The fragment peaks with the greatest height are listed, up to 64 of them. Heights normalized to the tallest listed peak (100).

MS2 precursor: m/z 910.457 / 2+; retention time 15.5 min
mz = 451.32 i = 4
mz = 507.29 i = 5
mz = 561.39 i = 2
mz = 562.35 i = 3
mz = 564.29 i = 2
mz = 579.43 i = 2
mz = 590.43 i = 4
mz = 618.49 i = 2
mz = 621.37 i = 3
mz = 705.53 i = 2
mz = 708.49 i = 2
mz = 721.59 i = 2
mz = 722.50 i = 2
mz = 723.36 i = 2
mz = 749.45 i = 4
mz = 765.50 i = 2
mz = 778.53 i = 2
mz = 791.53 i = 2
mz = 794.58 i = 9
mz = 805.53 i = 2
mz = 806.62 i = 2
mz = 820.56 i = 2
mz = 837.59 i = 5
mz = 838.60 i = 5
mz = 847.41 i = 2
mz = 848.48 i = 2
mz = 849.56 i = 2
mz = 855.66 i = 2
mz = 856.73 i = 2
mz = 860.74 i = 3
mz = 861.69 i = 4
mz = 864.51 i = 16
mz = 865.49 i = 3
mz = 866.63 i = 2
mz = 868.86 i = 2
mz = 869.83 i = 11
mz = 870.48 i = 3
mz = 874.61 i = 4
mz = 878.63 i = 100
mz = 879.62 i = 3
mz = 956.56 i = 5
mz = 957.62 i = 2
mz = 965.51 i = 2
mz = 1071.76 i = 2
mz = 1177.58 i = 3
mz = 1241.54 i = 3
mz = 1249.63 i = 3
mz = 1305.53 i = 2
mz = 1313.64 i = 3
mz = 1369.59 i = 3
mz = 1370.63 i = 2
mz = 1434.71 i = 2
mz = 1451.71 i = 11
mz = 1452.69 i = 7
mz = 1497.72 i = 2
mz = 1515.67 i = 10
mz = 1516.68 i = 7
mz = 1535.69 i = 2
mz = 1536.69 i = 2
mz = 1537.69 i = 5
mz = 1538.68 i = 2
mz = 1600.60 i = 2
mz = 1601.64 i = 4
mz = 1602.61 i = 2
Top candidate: (+304.21)-W(+15.99)NQDTM(+15.99)EQK(+304.21)
P(correct): 0.90
Mods: an iTRAQ 8-plex tag on the N-terminus, oxidation on W1, oxidation on M6 and an iTRAQ 8-plex tag on K9 | Calculated mass: 1818.9032 Da | Intensity explained: 22% | Source protein: Splicing factor 1 (Sf1, F1LM37) | Order taken from the database: M6-E7
Assigned peaks: 864.51 = b4; 507.29 = b1; 956.56 = y5; 837.59 = y4-H2O; 749.45 = b3; 451.32 = y1; 562.35 = y2-NH3; 865.49 = b4 13C; 1369.59 = b8; 1241.54 = b7; 621.37 = b2; 1313.64 = y8; 965.51 = b5; 847.41 = b4-NH3; 579.43 = y2; 1370.63 = b8 13C; 957.62 = y5 13C

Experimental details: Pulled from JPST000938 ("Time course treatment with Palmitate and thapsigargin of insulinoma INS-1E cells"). Sample from Rattus rattus. Experimental condition: material: INS-1E insulinoma cells; strain: INS-1E. Proteins were digested with trypsin. Precursors were fragmented using CID; instrument: LTQ Orbitrap Velos. Low-resolution MS/MS; allow 0.5 m/z on fragment masses.